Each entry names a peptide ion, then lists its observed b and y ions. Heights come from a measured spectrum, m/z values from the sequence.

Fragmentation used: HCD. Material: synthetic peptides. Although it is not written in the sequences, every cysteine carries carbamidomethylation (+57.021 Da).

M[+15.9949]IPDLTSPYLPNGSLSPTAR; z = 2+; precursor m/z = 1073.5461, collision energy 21
peak 1885.97 36 y18
peak 1702.84 14 b16
peak 1673.89 15 y16
peak 1615.80 14 b15
peak 1560.80 78 y15
peak 1459.75 150 y14
peak 1372.72 288 y13
peak 1275.67 9 y12
peak 1147.57 180 b10
peak 1112.61 43 y11
peak 1034.49 31 b9
peak 1000.03 11 y19^2+
peak 999.52 357 y10
peak 943.49 999 y18^2+
peak 902.47 14 y9
peak 837.45 8 y16^2+
peak 788.43 13 y8
peak 774.37 132 b7
peak 687.34 129 b6
peak 644.37 9 y6
peak 586.29 74 b5
peak 531.29 48 y5
peak 473.21 38 b4
peak 444.26 74 y4
peak 261.13 55 b2
peak 175.12 21 y1

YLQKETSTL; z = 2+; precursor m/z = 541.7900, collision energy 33
peak 951.48 154 b8
peak 919.51 325 y8
peak 850.43 273 b7
peak 806.43 999 y7
peak 763.40 287 b6
peak 678.37 563 y6
peak 662.35 238 b5
peak 550.27 42 y5
peak 533.31 74 b4
peak 460.26 55 y8^2+
peak 421.23 38 y4
peak 405.21 266 b3
peak 403.72 35 y7^2+
peak 382.20 31 b6^2+
peak 320.18 54 y3
peak 277.15 667 b2
peak 233.15 712 y2
peak 132.10 839 y1

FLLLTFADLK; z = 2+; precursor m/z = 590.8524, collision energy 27
peak 1033.63 73 y9
peak 920.55 999 y8
peak 807.46 589 y7
peak 806.48 3 b7
peak 735.44 5 b6
peak 694.38 545 y6
peak 593.33 135 y5
peak 588.38 12 b5
peak 517.32 5 y9^2+
peak 487.33 27 b4
peak 460.78 20 y8^2+
peak 446.26 46 y4
peak 374.24 282 b3
peak 347.69 5 y6^2+
peak 261.16 756 b2
peak 260.20 99 y2
peak 147.11 21 y1

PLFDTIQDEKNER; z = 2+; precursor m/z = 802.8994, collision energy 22
peak 1394.65 194 y11
peak 1247.59 285 y10
peak 1132.56 306 y9
peak 1031.51 240 y8
peak 930.46 220 b8
peak 918.43 698 y7
peak 815.43 69 b7
peak 790.37 386 y6
peak 754.37 285 y12^2+
peak 697.83 999 y11^2+
peak 687.37 197 b6
peak 675.34 433 y5
peak 624.30 75 y10^2+
peak 574.29 194 b5
peak 546.30 224 y4
peak 473.24 450 b4
peak 418.20 158 y3
peak 358.21 179 b3
peak 211.14 267 b2
peak 175.12 214 y1

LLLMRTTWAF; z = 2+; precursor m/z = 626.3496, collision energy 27
peak 1138.61 128 y9
peak 1086.61 502 b9
peak 1025.52 999 y8
peak 1015.58 442 b8
peak 912.44 355 y7
peak 829.50 233 b7
peak 781.40 130 y6
peak 728.45 39 b6
peak 627.40 30 b5
peak 569.81 24 y9^2+
peak 543.81 62 b9^2+
peak 513.27 78 y8^2+
peak 508.29 75 b8^2+
peak 423.20 40 y3
peak 340.26 87 b3
peak 237.12 301 y2
peak 227.18 376 b2
peak 166.09 664 y1

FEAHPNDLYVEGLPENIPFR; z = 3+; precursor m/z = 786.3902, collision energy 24
peak 1485.70 125 b13
peak 1372.62 142 b12
peak 1315.60 23 b11
peak 1270.68 14 y11
peak 1186.55 61 b10
peak 1171.61 62 y10
peak 1087.48 198 b9
peak 1042.57 121 y9
peak 1005.51 4 y17^2+
peak 985.55 25 y8
peak 969.97 23 b17^2+
peak 924.42 77 b8
peak 913.42 9 b16^2+
peak 872.46 999 y7
peak 811.34 15 b7
peak 791.88 4 b14^2+
peak 775.41 30 y6
peak 743.35 22 b13^2+
peak 696.31 4 b6
peak 686.81 156 b12^2+
peak 658.30 60 b11^2+
peak 646.37 49 y5
peak 635.84 7 y11^2+
peak 593.78 59 b10^2+
peak 586.31 5 y10^2+
peak 544.25 75 b9^2+
peak 532.32 21 y4
peak 493.28 25 y8^2+
peak 485.21 14 b4
peak 462.71 10 b8^2+
peak 436.73 458 y7^2+
peak 419.24 148 y3
peak 322.19 4 y2
peak 277.12 7 b2
peak 175.12 13 y1